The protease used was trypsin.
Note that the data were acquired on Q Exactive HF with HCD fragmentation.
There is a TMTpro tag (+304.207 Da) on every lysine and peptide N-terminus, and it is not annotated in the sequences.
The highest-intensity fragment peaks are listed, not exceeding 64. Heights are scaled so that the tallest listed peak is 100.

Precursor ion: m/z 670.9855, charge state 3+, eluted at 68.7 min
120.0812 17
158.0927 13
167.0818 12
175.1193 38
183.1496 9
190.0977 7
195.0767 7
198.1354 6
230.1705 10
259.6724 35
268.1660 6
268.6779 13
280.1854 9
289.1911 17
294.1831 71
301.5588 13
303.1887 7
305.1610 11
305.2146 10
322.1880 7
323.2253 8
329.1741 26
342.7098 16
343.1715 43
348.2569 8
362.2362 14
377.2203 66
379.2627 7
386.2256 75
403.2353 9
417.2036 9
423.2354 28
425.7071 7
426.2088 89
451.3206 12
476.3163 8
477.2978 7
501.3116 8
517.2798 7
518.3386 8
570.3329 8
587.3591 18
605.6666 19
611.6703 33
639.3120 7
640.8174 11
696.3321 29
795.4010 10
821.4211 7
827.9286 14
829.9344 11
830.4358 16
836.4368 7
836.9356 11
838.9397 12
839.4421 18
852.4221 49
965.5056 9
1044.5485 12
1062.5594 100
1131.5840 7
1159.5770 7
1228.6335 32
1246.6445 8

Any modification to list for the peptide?
Yes. Present: phosphorylation on S3 and phosphorylation on S5.

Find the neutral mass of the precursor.
It comes to 2009.935 Da, via (m/z − 1.00728) × 3.

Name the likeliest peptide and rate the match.
GRS[+79.9663]PS[+79.9663]PLGVGSETFR, 0.99

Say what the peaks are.
y1+ at 175.1193, y2+ at 322.1880, y3+ at 423.2354, y5+ at 639.3120, y6+ at 696.3321, y7+ at 795.4010, y8+ at 852.4221, y9+ at 965.5056, y10+ at 1062.5594, b1+ at 362.2362, b2+ at 518.3386, b2++ at 259.6724, b3++ at 343.1715, y1-NH3+ at 158.0927, y2-NH3+ at 305.1610, y10-H2O+ at 1044.5485, y11-H3PO4+ at 1131.5840, y12-H3PO4+ at 1228.6335, b2-NH3+ at 501.3116, b3-H3PO4+ at 587.3591, b3-H3PO4++ at 294.1831, b4-H3PO4++ at 342.7098, b5-H3PO4++ at 426.2088, int PLG at 268.1660, Imm-F at 120.0812, intact tag at 305.2146

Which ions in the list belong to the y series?
y1, y2, y3, y5, y6, y7, y8, y9 and y10.